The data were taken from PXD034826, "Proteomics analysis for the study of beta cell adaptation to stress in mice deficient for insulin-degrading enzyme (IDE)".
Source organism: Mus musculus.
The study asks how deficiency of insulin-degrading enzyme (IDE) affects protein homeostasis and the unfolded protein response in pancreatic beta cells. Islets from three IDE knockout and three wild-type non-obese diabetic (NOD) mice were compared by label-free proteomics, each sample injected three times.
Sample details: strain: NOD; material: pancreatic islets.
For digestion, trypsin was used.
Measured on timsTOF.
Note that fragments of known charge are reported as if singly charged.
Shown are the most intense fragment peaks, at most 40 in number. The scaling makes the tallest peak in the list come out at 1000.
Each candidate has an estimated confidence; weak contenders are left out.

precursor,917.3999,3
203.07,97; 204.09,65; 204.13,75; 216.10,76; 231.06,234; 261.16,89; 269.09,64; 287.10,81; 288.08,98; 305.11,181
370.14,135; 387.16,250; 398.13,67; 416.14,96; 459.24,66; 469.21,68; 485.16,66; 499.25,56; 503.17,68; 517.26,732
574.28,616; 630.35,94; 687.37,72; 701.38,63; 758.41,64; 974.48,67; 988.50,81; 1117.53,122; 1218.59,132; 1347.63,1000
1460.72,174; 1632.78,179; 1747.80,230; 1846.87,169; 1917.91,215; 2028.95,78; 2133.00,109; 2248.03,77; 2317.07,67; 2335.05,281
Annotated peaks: none made
Assignment: not identified